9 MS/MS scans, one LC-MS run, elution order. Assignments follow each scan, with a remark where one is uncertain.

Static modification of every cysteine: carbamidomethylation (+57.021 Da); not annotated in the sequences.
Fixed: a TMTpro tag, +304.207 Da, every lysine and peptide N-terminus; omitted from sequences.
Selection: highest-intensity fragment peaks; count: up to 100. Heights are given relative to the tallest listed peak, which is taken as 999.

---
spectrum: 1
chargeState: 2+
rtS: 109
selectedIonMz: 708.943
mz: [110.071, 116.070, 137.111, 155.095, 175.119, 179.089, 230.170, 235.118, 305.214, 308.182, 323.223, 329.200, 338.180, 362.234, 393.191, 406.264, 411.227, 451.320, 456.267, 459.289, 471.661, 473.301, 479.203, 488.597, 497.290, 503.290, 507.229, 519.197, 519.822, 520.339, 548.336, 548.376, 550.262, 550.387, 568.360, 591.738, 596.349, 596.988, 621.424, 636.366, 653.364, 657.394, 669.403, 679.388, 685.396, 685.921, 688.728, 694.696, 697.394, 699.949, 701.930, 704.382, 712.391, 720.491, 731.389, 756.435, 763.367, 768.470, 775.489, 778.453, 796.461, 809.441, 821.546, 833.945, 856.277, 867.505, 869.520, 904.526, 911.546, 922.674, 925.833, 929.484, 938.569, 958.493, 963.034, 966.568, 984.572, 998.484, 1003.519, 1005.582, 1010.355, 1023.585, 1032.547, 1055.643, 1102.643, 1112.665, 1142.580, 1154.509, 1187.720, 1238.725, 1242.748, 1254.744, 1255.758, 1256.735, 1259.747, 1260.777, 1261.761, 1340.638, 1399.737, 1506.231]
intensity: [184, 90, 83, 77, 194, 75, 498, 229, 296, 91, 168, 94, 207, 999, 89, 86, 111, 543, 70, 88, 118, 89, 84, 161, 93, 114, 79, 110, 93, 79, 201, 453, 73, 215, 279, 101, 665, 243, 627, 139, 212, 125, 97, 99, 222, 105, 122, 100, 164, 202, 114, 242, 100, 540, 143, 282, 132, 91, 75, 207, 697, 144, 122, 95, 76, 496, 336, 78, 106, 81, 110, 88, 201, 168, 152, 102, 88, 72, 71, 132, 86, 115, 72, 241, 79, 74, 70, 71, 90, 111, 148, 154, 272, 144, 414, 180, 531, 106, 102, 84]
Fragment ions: 451.320 = y1 +K | 550.387 = y2 +V | 621.424 = y3 +A | 720.491 = y4 +V | 821.546 = y5 +T | 1055.643 = y7 +PH | 362.234 = b1 +G | 459.289 = b2 +P | 596.349 = b3 +H | 697.394 = b4 +T | 796.461 = b5 +V | 867.505 = b6 +A | 966.568 = b7 +V | 519.822 = y7-NH3²⁺ | 679.388 = b4-H2O | 778.453 = b5-H2O | 568.360 = a3 | 669.403 = a4 | 768.470 = a5 | 938.569 = a7 | 699.949 = precursor-H2O²⁺ | 338.180 = int(HTV) | 110.071 = Imm-H | 305.214 = whole tag
Call: GPHTVAVK
Chance of being right: 99%
Mods: only the fixed ones
Organism: Homo sapiens
Neutral mass: 1415.871 Da

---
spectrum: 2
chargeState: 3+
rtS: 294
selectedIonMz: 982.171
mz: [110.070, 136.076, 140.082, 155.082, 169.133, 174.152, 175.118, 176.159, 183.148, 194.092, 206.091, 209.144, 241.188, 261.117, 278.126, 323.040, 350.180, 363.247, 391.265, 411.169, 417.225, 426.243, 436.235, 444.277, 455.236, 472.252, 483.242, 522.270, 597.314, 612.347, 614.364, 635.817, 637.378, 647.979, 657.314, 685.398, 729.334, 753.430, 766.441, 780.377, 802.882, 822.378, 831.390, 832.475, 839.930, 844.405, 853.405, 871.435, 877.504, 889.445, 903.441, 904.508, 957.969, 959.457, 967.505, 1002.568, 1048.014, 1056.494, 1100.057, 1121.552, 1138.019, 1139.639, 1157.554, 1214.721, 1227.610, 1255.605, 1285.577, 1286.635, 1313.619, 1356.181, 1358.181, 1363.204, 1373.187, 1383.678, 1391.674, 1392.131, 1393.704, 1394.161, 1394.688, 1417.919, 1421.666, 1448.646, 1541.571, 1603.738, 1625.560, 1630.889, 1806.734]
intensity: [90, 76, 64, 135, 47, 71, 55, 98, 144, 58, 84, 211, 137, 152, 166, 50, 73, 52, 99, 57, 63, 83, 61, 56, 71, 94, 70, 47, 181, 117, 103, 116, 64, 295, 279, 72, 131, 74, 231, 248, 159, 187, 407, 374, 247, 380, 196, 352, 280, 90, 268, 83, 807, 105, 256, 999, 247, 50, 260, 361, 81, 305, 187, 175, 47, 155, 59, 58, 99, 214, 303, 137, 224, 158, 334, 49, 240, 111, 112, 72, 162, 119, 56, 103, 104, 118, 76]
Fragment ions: 175.118 = y1 +R | 614.364 = y6 | 685.398 = y7 +A | 832.475 = y8 +F | 1002.568 = y10 +VA | 1139.639 = y11 +H | 1630.889 = y16 | 1313.619 = b8 | 657.314 = b8²⁺ | 802.882 = b11²⁺ +GPH | 853.405 = b12²⁺ +T | 483.242 = b5-NH3²⁺ | 844.405 = b12-H2O²⁺ | 1048.014 = b16-NH3²⁺ | 1121.552 = b17-NH3²⁺ | 417.225 = int(YRP) | 455.236 = int(HVAF) | 110.070 = Imm-H | 136.076 = Imm-Y
Call: CTYRPAMEGPHTVHVAFAGAPITR picked at isotope +1
Chance of being right: 90%
Mods: only the fixed ones
Organism: Homo sapiens
Neutral mass: 2943.491 Da (M+1 peak)

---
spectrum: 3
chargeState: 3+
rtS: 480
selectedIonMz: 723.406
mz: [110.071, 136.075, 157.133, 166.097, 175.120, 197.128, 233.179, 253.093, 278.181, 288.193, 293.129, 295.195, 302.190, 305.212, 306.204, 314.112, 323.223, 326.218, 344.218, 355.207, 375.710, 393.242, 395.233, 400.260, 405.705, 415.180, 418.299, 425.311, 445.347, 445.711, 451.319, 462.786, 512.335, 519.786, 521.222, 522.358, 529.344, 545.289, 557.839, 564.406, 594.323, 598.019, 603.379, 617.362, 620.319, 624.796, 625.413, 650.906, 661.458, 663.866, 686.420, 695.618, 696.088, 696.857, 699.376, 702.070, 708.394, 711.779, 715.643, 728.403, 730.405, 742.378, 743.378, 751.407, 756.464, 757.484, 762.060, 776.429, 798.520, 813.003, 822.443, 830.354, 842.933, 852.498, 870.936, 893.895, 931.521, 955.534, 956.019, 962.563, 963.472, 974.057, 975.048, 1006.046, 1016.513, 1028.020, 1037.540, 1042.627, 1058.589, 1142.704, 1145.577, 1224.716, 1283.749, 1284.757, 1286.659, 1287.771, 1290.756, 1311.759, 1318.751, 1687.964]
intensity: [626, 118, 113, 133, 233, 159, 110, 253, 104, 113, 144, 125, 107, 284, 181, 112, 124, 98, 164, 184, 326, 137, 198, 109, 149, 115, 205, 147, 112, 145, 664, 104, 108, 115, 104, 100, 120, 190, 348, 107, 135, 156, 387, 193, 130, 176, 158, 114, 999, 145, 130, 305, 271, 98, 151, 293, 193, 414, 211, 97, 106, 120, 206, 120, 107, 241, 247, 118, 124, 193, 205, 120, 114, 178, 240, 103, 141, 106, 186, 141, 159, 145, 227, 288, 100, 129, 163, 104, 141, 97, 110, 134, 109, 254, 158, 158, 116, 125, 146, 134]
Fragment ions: 451.319 = y1 +K | 564.406 = y2 +L | 661.458 = y3 +P | 798.520 = y4 +H | 1318.751 = y8 | 418.299 = b1 +L | 603.379 = b3 +GQ | 962.563 = b6 +M(ox)VL | 1058.589 = y6-H2O | 594.323 = y7-H2O²⁺ | 686.420 = b4-CH4SO | 521.222 = int(LEYD) | 110.071 = Imm-H | 136.075 = Imm-Y
Call: LGQM(ox)VLEYDHPLK picked at isotope +1
Chance of being right: 99%
Mods: oxidation on M4
Organism: Homo sapiens
Neutral mass: 2167.196 Da (M+1 peak)

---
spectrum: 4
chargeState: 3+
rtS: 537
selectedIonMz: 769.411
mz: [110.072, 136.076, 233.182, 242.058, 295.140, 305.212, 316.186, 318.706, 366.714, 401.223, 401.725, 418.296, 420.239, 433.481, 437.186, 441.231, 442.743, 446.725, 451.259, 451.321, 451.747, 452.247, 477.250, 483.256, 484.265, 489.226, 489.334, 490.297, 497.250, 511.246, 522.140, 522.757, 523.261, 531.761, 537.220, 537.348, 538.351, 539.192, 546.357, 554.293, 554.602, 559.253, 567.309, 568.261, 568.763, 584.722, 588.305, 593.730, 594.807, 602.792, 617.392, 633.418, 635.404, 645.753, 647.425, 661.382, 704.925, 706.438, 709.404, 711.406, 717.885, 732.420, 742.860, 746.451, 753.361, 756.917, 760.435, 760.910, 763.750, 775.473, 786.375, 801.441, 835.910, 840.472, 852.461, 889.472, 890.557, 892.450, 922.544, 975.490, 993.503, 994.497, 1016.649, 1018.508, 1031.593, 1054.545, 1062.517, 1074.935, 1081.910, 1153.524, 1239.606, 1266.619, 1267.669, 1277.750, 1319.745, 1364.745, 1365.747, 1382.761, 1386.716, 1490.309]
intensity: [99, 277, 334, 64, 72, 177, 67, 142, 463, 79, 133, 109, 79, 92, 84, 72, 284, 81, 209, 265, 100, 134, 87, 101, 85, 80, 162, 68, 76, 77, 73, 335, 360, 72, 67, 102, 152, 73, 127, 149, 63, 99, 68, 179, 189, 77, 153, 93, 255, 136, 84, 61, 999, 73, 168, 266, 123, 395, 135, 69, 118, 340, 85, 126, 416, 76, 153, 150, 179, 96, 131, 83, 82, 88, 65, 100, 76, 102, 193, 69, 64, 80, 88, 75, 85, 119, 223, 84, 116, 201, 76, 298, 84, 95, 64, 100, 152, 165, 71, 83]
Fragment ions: 451.321 = y1 +K | 538.351 = y2 +S | 635.404 = y3 +P | 706.438 = y4 +A | 418.296 = b1 +L | 489.334 = b2 +A | 546.357 = b3 +G | 661.382 = b4 +D | 732.420 = b5 +A | 892.450 = b6 +C | 993.503 = b7 +T | 1153.524 = b8 +C | 1266.619 = b9 +L | 617.392 = y3-H2O | 975.490 = b7-H2O | 437.186 = int(CLY) | 136.076 = Imm-Y | 305.212 = whole tag
Call: LAGDACTCLYAVAPSK picked at isotope +1
Chance of being right: 99%
Mods: only the fixed ones
Organism: Homo sapiens
Neutral mass: 2305.211 Da (M+1 peak)

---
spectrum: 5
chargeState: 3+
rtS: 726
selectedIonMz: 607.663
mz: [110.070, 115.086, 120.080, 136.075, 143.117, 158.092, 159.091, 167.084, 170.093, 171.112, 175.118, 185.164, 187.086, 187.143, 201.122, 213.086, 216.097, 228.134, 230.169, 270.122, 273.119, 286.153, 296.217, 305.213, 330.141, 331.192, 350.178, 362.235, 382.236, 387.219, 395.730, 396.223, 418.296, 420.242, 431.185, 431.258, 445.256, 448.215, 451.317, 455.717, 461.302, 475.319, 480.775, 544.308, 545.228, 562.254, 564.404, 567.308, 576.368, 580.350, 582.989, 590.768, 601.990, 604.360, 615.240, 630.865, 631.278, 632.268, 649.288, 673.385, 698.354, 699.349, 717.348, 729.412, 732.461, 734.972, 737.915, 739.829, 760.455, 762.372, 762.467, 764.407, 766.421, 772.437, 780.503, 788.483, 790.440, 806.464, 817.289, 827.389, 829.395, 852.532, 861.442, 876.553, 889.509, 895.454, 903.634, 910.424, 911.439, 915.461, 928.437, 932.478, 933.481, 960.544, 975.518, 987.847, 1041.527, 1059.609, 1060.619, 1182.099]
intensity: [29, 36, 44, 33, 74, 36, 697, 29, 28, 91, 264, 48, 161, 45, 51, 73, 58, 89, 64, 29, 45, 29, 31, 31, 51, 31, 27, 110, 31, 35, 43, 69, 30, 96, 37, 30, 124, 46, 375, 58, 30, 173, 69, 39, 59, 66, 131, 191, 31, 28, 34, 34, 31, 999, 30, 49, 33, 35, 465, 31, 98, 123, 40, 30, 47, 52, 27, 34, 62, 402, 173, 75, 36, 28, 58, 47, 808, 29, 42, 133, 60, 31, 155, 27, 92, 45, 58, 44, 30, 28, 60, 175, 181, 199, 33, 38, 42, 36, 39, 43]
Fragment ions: none made
Call: unassigned
Neutral mass: 1819.967 Da

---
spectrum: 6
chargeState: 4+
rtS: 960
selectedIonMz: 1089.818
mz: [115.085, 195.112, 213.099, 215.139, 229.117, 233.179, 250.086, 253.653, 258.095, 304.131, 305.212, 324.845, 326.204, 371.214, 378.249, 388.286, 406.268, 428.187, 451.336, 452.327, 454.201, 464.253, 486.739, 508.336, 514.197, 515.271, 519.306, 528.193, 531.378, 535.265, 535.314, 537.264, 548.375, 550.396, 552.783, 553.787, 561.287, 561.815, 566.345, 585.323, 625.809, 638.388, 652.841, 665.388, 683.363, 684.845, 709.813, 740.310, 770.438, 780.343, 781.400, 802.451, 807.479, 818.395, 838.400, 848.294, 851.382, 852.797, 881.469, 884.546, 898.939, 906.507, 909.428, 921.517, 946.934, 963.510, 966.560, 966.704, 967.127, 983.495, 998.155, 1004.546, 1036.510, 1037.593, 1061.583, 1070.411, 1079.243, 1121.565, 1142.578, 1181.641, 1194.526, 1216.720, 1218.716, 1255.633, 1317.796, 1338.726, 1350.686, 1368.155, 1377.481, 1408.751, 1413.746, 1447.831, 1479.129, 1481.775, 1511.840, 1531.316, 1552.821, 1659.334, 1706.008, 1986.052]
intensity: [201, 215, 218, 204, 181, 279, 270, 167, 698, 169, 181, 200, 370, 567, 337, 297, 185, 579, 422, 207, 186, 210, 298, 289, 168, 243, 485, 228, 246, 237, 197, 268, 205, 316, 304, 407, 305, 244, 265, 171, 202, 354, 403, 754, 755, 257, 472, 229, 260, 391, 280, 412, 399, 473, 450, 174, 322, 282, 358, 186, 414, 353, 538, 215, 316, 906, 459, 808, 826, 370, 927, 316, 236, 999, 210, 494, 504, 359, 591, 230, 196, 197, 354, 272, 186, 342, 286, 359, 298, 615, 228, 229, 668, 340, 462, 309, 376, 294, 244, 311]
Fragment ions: 566.345 = y2 +DK | 770.438 = y4 +GF | 1037.593 = y7 +PGL | 519.306 = y7²⁺ | 406.268 = b1 +T | 906.507 = b5 | 1142.578 = b18²⁺ | 305.212 = whole tag
Call: TSWNIPQPGEGDVREEALSTGGLDLIFMPGLGFDK picked at isotope +1
Chance of being right: 50%
Neutral mass: 4355.243 Da (M+1 peak)

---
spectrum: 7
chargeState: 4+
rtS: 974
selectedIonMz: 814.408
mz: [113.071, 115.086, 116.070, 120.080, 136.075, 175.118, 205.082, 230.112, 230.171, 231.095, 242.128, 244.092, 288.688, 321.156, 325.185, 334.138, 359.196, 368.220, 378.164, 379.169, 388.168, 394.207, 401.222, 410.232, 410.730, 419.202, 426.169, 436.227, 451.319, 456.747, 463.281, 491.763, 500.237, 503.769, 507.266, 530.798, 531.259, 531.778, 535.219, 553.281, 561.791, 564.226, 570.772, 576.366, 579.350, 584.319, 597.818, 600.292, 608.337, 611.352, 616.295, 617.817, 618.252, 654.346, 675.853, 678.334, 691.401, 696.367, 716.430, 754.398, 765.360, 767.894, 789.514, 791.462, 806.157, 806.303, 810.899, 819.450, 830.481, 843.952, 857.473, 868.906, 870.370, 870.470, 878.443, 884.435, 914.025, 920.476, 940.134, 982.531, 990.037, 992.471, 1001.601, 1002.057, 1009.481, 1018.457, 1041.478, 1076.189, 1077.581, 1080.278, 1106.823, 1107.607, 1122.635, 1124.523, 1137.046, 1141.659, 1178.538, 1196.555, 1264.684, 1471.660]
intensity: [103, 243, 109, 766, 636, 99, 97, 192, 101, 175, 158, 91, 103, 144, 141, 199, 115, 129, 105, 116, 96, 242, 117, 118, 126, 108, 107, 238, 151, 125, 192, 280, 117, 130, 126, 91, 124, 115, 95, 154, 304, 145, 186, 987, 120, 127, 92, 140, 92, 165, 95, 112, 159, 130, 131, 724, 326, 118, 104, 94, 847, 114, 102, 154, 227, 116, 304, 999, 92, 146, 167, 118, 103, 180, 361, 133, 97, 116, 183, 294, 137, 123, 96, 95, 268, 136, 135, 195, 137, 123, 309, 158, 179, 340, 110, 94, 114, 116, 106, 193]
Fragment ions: 175.118 = y1 +R | 436.227 = y4 +GGF | 507.266 = y5 +A | 678.334 = y7 +GN | 765.360 = y8 +S | 878.443 = y9 +L | 1009.481 = y10 +M | 1124.523 = y11 +D | 1471.660 = y14 +EFA | 463.281 = b2 +SA | 576.366 = b3 +L | 691.401 = b4 +D | 819.450 = b5 +Q | 982.531 = b6 +Y | 419.202 = y4-NH3 | 992.471 = y10-NH3 | 1178.538 = y12-NH3 | 675.853 = b10-NH3²⁺ | 230.112 = int(AGT) | 231.095 = int(TE) | 244.092 = int(DQ) | 334.138 = int(FAD) | 378.164 = int(TEF) | 120.080 = Imm-F | 136.075 = Imm-Y
Call: SALDQYRAGTLSITEFADMLSGNAGGFR picked at isotope +2
Chance of being right: 85%
Mods: only the fixed ones
Organism: Homo sapiens
Neutral mass: 3253.603 Da (M+2 peak)

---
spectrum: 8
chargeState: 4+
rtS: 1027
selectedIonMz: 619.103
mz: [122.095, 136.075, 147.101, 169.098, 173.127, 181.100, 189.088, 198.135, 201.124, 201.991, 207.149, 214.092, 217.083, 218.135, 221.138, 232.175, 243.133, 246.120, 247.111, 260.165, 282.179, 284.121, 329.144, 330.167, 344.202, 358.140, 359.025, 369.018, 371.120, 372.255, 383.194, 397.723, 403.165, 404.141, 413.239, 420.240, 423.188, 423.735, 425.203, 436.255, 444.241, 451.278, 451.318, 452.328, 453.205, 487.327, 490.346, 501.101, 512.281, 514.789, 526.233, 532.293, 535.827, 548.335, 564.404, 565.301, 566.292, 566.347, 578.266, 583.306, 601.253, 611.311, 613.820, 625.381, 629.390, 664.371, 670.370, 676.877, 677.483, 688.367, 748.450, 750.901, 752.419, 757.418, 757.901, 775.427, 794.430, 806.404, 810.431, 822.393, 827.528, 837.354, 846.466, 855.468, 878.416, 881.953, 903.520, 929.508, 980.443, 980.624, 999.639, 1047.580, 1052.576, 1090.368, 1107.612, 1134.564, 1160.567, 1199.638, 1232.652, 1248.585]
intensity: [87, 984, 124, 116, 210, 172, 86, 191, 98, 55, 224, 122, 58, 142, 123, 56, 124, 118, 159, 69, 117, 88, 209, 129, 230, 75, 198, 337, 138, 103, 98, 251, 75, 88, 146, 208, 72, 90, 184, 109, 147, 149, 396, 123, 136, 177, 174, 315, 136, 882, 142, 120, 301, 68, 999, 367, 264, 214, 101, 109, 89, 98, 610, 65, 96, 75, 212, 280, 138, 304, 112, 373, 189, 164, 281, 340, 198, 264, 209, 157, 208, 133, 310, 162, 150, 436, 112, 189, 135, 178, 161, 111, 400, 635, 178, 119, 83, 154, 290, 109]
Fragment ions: 451.318 = y1 +K | 564.404 = y2 +L | 677.483 = y3 +L | 436.255 = b1 +M | 565.301 = b2 +E | 775.427 = b4 +PL | 846.466 = b5 +A | 757.418 = b4-H2O | 929.508 = b6-H2O | 136.075 = Imm-Y
Call: MEPLATVESLEQYLLK picked at isotope +1
Chance of being right: 90%
Mods: only the fixed ones
Organism: Homo sapiens
Neutral mass: 2472.383 Da (M+1 peak)

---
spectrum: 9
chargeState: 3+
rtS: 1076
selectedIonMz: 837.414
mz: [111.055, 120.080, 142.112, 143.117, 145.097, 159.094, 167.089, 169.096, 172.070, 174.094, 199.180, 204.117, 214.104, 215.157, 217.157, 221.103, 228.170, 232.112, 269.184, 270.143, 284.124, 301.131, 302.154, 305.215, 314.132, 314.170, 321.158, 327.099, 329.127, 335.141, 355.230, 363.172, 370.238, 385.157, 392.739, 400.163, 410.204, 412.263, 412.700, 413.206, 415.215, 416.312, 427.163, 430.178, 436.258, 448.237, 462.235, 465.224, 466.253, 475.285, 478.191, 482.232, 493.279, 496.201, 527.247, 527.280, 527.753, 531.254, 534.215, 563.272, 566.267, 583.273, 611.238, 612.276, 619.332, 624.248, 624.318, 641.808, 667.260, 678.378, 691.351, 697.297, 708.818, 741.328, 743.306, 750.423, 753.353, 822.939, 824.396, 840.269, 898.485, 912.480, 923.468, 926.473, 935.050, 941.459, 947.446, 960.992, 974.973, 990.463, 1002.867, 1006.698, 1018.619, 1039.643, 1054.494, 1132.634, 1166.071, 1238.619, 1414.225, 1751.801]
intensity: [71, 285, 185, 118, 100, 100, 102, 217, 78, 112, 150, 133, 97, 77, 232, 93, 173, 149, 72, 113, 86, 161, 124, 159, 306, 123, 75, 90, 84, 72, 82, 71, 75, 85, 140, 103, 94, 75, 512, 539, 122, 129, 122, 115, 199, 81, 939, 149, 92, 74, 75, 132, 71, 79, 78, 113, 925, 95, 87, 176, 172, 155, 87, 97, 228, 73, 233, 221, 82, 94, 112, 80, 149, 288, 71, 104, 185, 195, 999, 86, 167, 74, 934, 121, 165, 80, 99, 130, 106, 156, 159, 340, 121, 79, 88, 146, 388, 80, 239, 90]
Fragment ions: 217.157 = y2 +VV | 436.258 = b1 +M | 493.279 = b2 +G | 624.318 = b3 +M | 753.353 = b4 +E | 824.396 = b5 +A | 923.468 = b6 +V | 1054.494 = b7 +M | 1238.619 = b9 +AL | 305.215 = whole tag
Call: MGMEAVMALLEATPDTPACVV
Chance of being right: 90%
Mods: only the fixed ones
Organism: Homo sapiens
Neutral mass: 2509.220 Da

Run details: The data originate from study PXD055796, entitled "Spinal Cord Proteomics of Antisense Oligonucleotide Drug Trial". organism=Homo sapiens. Sample conditions: run type: fraction series; material: spinal cord tissue; extract: high-pH reversed-phase peptide fraction; fraction: 05. Proteolysis was carried out with trypsin. Acquisition details: instrument Orbitrap Astral, fragmentation HCD.